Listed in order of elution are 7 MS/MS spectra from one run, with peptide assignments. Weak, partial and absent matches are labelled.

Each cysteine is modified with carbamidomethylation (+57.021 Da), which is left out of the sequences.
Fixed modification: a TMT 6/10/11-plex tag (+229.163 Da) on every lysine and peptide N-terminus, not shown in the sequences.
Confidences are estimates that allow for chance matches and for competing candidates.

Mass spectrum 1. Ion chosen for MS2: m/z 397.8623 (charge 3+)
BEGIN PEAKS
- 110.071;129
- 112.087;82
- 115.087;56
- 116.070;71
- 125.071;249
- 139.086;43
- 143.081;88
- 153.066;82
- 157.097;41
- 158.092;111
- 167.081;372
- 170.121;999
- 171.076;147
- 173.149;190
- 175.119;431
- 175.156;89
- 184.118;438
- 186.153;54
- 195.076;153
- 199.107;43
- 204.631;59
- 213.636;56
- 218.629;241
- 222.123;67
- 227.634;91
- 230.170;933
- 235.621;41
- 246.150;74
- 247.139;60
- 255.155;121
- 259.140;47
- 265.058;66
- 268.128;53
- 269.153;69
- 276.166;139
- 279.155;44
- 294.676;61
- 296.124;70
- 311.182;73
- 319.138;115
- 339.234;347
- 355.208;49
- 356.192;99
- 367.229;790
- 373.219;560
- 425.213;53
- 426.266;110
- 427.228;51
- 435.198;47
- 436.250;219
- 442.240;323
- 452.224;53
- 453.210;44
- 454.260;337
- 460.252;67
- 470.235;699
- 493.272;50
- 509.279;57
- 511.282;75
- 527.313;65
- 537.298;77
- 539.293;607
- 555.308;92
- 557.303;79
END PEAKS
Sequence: HSTPS(+79.97)PTR
Confidence in the match: possible
Also possible: HST(+79.97)PSPTR (possible)
Identified fragments, taking the likeliest candidate: y1 at 175.119, y2 at 276.166, y3 at 373.219, y5++ at 319.138, b1 at 367.229, b1++ at 184.118, b2 at 454.260, b2++ at 227.634, b3 at 555.308, y1-NH3 at 158.092, y2-NH3 at 259.140, y3-H2O at 355.208, y3-NH3 at 356.192, y4-H3PO4 at 442.240, y5-H3PO4 at 539.293, b2-H2O at 436.250, b2-H2O++ at 218.629, b3-H2O at 537.298, b3-H2O++ at 269.153, a1 at 339.234, a2 at 426.266, a3 at 527.313, int(TP) at 199.107, int(PS(+79.97)) at 265.058, Imm-H at 110.071, Imm-R-NH3 at 112.087, whole tag at 230.170

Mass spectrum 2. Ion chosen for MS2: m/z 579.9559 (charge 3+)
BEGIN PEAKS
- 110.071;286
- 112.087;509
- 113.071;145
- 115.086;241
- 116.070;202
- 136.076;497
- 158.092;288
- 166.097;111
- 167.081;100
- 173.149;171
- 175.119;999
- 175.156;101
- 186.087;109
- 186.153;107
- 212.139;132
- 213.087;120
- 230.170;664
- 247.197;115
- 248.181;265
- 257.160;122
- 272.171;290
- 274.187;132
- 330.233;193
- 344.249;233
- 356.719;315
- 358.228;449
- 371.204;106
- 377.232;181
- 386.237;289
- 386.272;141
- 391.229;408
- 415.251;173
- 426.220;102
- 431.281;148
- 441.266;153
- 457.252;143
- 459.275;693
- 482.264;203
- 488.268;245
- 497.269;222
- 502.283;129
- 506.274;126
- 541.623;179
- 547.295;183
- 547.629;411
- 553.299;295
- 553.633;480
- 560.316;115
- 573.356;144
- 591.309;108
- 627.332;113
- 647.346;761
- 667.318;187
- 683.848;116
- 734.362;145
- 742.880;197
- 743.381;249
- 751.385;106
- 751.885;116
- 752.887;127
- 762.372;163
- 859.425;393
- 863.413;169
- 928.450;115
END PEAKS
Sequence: QTPRS(+79.97)PDSTANVR
Confidence in the match: probable
Also possible: QT(+79.97)PRSPDSTANVR (unlikely)
Elemental formula: C65[13C]4H118N22[15N]O27P
Theoretical neutral mass: 1736.8410 Da
Identified fragments, taking the likeliest candidate: y1 at 175.119, y2 at 274.187, y5 at 560.316, y6 at 647.346, y7 at 762.372, y8 at 859.425, b1 at 358.228, b2 at 459.275, b4++ at 356.719, y1-NH3 at 158.092, y2-NH3 at 257.160, y3-NH3 at 371.204, y9-H3PO4 at 928.450, b2-H2O at 441.266, b5-H3PO4++ at 391.229, b7-H3PO4++ at 497.269, b9-H3PO4++ at 591.309, b11-H3PO4++ at 683.848, a1 at 330.233, a2 at 431.281, parent-H3PO4+++ at 547.295, int(AN) at 186.087, int(PD) at 213.087, Imm-R-NH3 at 112.087, whole tag at 230.170

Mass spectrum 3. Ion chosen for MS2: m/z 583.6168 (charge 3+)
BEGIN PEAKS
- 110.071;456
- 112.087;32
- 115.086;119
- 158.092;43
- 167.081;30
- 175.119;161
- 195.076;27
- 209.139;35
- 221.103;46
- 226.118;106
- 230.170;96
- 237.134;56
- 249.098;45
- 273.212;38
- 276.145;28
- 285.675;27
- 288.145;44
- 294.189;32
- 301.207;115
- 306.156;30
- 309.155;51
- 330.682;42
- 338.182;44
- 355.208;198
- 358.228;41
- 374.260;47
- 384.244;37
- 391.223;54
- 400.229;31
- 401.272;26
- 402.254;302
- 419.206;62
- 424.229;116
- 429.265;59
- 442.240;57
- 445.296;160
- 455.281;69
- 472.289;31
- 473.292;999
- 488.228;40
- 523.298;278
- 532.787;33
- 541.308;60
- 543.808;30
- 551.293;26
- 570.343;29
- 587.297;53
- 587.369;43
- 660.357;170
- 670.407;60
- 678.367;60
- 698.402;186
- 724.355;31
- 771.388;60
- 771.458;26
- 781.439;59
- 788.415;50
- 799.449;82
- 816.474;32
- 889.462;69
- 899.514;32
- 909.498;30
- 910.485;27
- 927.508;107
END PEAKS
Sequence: ATAPQTQHVS(+79.97)PM(+15.99)R
Confidence in the match: confident
Elemental formula: C67[13C]4H119N21[15N]O25PS
Theoretical neutral mass: 1747.8280 Da
Identified fragments: y1 at 175.119, y3 at 419.206, b1 at 301.207, b2 at 402.254, b3 at 473.292, b4 at 570.343, b5 at 698.402, b6 at 799.449, b7 at 927.508, b8++ at 532.787, y1-NH3 at 158.092, y3-CH4SO at 355.208, y4-H3PO4 at 488.228, y5-H3PO4 at 587.297, y6-H3PO4 at 724.355, b2-H2O at 384.244, b3-H2O at 455.281, b6-H2O at 781.439, b7-H2O at 909.498, b7-NH3 at 910.485, a1 at 273.212, a2 at 374.260, a3 at 445.296, a5 at 670.407, a6 at 771.458, a7 at 899.514, int(HV-CO) at 209.139, int(PQ) at 226.118, int(HV) at 237.134, Imm-H at 110.071, Imm-R-NH3 at 112.087, whole tag at 230.170

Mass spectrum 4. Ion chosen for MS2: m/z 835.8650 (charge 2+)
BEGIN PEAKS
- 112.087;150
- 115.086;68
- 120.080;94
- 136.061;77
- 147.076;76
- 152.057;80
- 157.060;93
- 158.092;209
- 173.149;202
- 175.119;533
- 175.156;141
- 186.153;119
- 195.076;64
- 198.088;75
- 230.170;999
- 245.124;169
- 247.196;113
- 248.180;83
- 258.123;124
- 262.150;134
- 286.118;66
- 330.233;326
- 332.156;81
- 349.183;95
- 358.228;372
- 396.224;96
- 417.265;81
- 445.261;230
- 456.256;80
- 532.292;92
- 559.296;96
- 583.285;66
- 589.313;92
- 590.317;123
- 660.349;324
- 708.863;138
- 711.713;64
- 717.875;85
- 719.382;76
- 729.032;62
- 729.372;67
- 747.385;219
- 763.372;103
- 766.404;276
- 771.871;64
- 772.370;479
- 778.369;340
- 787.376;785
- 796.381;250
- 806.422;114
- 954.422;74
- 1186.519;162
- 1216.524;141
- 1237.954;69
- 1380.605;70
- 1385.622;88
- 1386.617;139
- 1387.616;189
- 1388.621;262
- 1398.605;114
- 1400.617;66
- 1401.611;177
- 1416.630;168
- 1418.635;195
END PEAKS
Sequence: QSSGASS(+79.97)SSFSSSR
Confidence in the match: unlikely
Also possible: QSSGASSS(+79.97)SFSSSR (unlikely); QSSGASSSS(+79.97)FSSSR (unlikely)
Identified fragments, taking the likeliest candidate: y1 at 175.119, y2 at 262.150, y3 at 349.183, y5 at 583.285, b1 at 358.228, b2 at 445.261, b3 at 532.292, b4 at 589.313, b5 at 660.349, b6 at 747.385, y1-NH3 at 158.092, y2-NH3 at 245.124, y3-NH3 at 332.156, b6-H2O at 729.372, a1 at 330.233, a2 at 417.265, Imm-R-NH3 at 112.087, Imm-F at 120.080, whole tag at 230.170

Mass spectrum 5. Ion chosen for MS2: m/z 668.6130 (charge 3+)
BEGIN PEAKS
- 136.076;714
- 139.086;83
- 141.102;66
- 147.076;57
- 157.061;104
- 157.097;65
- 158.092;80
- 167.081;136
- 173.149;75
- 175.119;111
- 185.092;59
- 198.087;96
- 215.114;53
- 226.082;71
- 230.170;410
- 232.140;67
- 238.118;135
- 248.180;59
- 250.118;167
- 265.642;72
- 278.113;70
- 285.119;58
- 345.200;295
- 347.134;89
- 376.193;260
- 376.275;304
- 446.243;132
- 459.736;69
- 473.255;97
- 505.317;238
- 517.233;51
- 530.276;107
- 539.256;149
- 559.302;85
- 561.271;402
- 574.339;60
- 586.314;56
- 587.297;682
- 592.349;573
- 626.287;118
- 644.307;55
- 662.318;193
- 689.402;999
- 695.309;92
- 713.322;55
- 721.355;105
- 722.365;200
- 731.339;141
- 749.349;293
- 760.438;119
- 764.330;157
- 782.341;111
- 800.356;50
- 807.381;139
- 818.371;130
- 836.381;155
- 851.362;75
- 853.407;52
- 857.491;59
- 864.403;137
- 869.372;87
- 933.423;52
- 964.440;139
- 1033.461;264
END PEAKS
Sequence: NQGGYGGSSS(+79.97)SSSYGSGR
Confidence in the match: possible
Also possible: NQGGY(+79.97)GGSSSSSSYGSGR (unlikely); NQGGYGGSS(+79.97)SSSSYGSGR (unlikely); NQGGYGGSSSS(+79.97)SSYGSGR (unlikely)
Identified fragments, taking the likeliest candidate: y1 at 175.119, y2 at 232.140, y4 at 376.193, y5 at 539.256, y6 at 626.287, y7 at 713.322, y8 at 800.356, b4 at 586.314, y1-NH3 at 158.092, y2-NH3 at 215.114, y7-H2O at 695.309, y8-H2O at 782.341, y9-H3PO4 at 869.372, b8-NH3 at 933.423, Imm-Y at 136.076, whole tag at 230.170

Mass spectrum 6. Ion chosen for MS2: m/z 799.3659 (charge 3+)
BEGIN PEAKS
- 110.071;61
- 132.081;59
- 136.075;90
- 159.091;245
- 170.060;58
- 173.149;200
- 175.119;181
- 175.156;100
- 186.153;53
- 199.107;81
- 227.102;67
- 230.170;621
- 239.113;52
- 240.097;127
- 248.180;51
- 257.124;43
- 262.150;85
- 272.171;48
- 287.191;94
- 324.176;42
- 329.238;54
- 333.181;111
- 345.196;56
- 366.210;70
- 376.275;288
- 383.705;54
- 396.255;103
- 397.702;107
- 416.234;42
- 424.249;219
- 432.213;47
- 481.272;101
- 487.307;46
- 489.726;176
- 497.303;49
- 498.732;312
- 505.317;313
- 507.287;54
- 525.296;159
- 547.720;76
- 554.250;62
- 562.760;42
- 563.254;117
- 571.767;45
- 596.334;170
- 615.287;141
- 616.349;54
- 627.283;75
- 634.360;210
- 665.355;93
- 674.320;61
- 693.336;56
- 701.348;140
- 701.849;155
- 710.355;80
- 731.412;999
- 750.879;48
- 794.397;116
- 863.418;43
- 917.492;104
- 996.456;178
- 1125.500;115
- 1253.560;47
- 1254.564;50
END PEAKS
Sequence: GHTAS(+79.97)ESDEQQWPEEK
Confidence in the match: confident
Elemental formula: C93[13C]8H153N24[15N]2O39P
Theoretical neutral mass: 2395.0735 Da
Identified fragments: y1 at 376.275, y2 at 505.317, y3 at 634.360, y4 at 731.412, y4++ at 366.210, y5 at 917.492, b1 at 287.191, b2 at 424.249, b3 at 525.296, b4 at 596.334, b8++ at 547.720, y2-H2O at 487.307, y3-H2O at 616.349, b3-H2O at 507.287, b5-H3PO4 at 665.355, b5-H3PO4++ at 333.181, b6-H3PO4 at 794.397, b6-H3PO4++ at 397.702, b8-H3PO4 at 996.456, b8-H3PO4++ at 498.732, b9-H3PO4 at 1125.500, b9-H3PO4++ at 563.254, b10-H3PO4 at 1253.560, b10-H3PO4++ at 627.283, a2 at 396.255, a3 at 497.303, int(PE-CO) at 199.107, int(PE) at 227.102, int(HT) at 239.113, int(QQ) at 257.124, Imm-H at 110.071, Imm-W at 159.091, whole tag at 230.170, b10-H3PO4 iso1 at 1254.564

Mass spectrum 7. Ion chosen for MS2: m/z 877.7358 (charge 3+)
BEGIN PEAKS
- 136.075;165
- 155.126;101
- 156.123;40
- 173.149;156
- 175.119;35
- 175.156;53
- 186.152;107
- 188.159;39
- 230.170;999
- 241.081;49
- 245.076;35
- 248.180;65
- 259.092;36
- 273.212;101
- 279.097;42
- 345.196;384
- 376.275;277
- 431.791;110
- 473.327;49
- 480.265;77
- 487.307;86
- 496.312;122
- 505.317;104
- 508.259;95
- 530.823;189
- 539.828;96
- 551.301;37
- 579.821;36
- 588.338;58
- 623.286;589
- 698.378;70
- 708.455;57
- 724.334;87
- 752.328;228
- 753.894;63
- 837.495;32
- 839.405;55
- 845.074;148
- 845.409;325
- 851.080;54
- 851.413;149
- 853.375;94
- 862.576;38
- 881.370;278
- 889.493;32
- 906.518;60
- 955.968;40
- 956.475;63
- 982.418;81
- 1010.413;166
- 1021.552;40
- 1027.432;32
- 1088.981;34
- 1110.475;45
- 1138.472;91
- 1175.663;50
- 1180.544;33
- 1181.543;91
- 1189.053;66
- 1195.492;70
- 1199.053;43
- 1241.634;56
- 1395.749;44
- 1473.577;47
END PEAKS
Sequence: DYDEEEQGYDS(+79.97)EKEK
Confidence in the match: confident
Elemental formula: C101[13C]12H171N21[15N]3O45P
Theoretical neutral mass: 2630.1881 Da
Identified fragments: y1 at 376.275, y2 at 505.317, y3 at 862.576, y3++ at 431.791, y4++ at 496.312, b1 at 345.196, b2 at 508.259, b3 at 623.286, b4 at 752.328, b5 at 881.370, b6 at 1010.413, b7 at 1138.472, b8 at 1195.492, b10 at 1473.577, y2-H2O at 487.307, y5-H3PO4++ at 530.823, y6-H3PO4 at 1175.663, y6-H3PO4++ at 588.338, y8-H3PO4 at 1395.749, y8-H3PO4++ at 698.378, y12-H3PO4++ at 955.968, a2 at 480.265, a4 at 724.334, a5 at 853.375, a6 at 982.418, a7 at 1110.475, parent-H3PO4+++ at 845.074, int(EE-H2O) at 241.081, int(DE) at 245.076, int(EE) at 259.092, int(YD) at 279.097, Imm-Y at 136.075, whole tag at 230.170, parent-H3PO4+++ iso1 at 845.409, y12-H3PO4++ iso1 at 956.475

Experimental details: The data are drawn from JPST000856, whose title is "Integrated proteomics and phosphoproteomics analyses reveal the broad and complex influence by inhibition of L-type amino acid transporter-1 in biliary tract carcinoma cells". The sample comes from Homo sapiens. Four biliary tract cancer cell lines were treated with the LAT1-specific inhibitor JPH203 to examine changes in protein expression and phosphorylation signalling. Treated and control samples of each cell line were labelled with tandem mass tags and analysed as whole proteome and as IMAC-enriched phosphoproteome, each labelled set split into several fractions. Recorded for this sample: strain: KKU-055; material: biliary tract cancer cells; extract: IMAC phosphopeptide enrichment. The peptides result from digestion with trypsin. Mass spectrometer: Q Exactive.